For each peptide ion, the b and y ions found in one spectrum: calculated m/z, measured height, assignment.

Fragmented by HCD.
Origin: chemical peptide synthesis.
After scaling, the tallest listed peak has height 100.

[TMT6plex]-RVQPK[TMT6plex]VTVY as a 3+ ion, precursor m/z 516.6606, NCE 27
182.081	46	y1
243.174	10	b2++
281.150	31	y2
307.203	21	b3++
534.358	18	b5++
583.892	46	b6++
613.398	18	b3
634.416	100	b7++
683.950	54	b8++
935.576	21	y6

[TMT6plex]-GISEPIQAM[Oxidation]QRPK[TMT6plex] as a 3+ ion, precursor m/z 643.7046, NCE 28
237.168	8	y2++
287.192	29	b1
315.218	4	y3++
376.276	13	y1
379.248	25	y4++
400.276	50	b2
473.328	97	y2
487.308	15	b3
552.313	5	y7++
616.350	100	b4
657.382	50	y9++
713.403	4	b5
721.903	4	y10++
728.893	7	b11++
765.419	13	y11++
826.487	18	b6
954.546	7	b7
975.561	4	y6

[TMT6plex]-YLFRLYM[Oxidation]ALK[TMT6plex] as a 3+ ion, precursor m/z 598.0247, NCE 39
245.184	1	y2++
354.220	1	y4++
376.276	100	y1
393.234	20	b1
405.247	36	b4++
435.751	1	y5++
461.789	5	b5++
489.360	44	y2
506.318	35	b2
543.321	8	b6++
560.397	56	y3
616.839	2	b7++
643.878	3	y8++
652.357	4	b8++
653.386	12	b3
700.420	5	y9++
707.432	7	y4
708.899	3	b9++
809.487	6	b4
870.496	3	y5
1416.791	4	b9

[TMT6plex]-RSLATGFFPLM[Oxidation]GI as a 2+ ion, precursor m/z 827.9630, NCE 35
132.102	5	y1
189.123	7	y2
336.159	46	y3
386.271	5	b1
408.250	7	b6++
449.243	8	y4
473.303	1	b2
481.785	31	b7++
546.296	43	y5
555.319	100	b8++
586.387	4	b3
603.845	70	b9++
657.424	6	b4
660.387	72	b10++
693.364	6	y6
733.905	21	b11++
758.472	2	b5
762.416	8	b12++
815.494	11	b6
962.562	33	b7
1109.630	71	b8
1206.683	2	b9
1319.767	9	b10

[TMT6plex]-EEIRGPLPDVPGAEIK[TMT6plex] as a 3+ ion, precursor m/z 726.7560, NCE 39
359.213	7	b1
376.276	33	y1
379.224	7	b4++
407.735	2	b5++
422.260	11	y6++
456.261	2	b6++
488.255	10	b2
489.360	19	y2
512.803	5	b7++
561.329	2	b8++
601.339	4	b3
618.843	100	b9++
668.377	7	b10++
689.440	6	y4
716.904	2	b11++
745.414	3	b12++
746.461	14	y5
757.441	2	b4
780.933	3	b13++
843.514	30	y6
845.454	7	b14++
901.996	2	b15++
910.528	1	y15++
942.582	10	y7
1024.599	2	b7
1154.662	2	y9
1236.679	11	b9
1335.747	2	b10

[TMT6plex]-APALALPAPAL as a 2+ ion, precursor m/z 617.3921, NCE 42
132.102	2	y1
203.139	12	y2
300.192	70	y3
301.207	46	b1
371.229	4	y4
398.260	4	b2
468.282	3	y5
469.297	27	b3
582.381	61	b4
653.418	100	b5
765.487	1	y8
766.502	37	b6
863.555	2	b7
934.592	3	b8

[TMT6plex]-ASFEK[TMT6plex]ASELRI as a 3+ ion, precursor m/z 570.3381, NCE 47
132.102	6	y1
288.203	100	y2
301.207	42	b1
388.239	31	b2
401.287	42	y3
511.308	38	b5++
535.308	27	b3
546.826	27	b6++
590.342	29	b7++
617.362	11	y5
654.864	42	b8++
664.350	38	b4
688.399	13	y6
704.904	6	y10++
711.406	11	b9++

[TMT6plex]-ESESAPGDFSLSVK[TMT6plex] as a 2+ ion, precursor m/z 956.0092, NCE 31
359.213	23	b1
376.276	48	y1
446.245	9	b2
475.344	16	y2
562.376	30	y3
575.287	32	b3
589.835	7	y9++
662.319	42	b4
675.460	12	y4
733.357	93	b5
762.492	11	y5
830.409	4	b6
887.431	5	b7
909.561	62	y6
1002.458	58	b8
1024.588	6	y7
1081.609	7	y8
1149.526	8	b9
1178.662	100	y9
1236.558	9	b10
1249.699	14	y10
1336.731	21	y11
1349.642	12	b11
1436.674	9	b12
1465.774	5	y12
1535.743	11	b13
1552.806	15	y13

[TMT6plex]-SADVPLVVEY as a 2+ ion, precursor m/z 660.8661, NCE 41
182.081	10	y1
317.202	3	b1
388.239	3	b2
503.266	71	b3
602.335	100	b4
699.387	21	b5
812.472	66	b6
911.540	12	b7